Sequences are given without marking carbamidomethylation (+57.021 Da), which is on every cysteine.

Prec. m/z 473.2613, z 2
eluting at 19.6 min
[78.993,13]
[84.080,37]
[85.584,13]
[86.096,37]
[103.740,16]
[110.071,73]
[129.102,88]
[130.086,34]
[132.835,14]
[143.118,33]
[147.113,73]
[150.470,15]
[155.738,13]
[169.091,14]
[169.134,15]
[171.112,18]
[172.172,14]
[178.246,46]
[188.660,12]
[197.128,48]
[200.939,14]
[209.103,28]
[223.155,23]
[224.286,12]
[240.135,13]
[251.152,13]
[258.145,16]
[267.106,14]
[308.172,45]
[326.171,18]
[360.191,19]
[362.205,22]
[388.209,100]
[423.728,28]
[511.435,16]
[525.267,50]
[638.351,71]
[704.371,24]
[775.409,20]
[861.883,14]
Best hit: VAHLYGSAK
Confidence: 99%
Modifications: none
Formula: C43H68N12O12
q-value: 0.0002
Measured neutral mass: 944.508 Da
Peak annotations:
[78.993,13] "none"
[84.080,37] "K-17 immonium"
[85.584,13] "none"
[86.096,37] "L/I immonium"
[103.740,16] "none"
[110.071,73] "H immonium"
[129.102,88] "y1-18"
[130.086,34] "y1-17"
[132.835,14] "none"
[143.118,33] "a2"
[147.113,73] "y1"
[150.470,15] "none"
[155.738,13] "none"
[169.091,14] "none"
[169.134,15] "none"
[171.112,18] "b2"
[172.172,14] "none"
[178.246,46] "none"
[188.660,12] "none"
[197.128,48] "none"
[200.939,14] "none"
[209.103,28] "int(AH)"
[223.155,23] "int(HL-28)"
[224.286,12] "none"
[240.135,13] "none"
[251.152,13] "int(HL)"
[258.145,16] "none"
[267.106,14] "none"
[308.172,45] "b3"
[326.171,18] "none"
[360.191,19] "none"
[362.205,22] "y4"
[388.209,100] "y7^2+"
[423.728,28] "y8^2+"
[511.435,16] "none"
[525.267,50] "y5"
[638.351,71] "y6"
[704.371,24] "none"
[775.409,20] "y7"
[861.883,14] "none"

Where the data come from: This one is from Prevotella intermedia ATCC 25611 = DSM 20706. Recorded for this sample: strain: ATCC 25611. Cleaved with trypsin. Spectra from Orbitrap Fusion Lumos.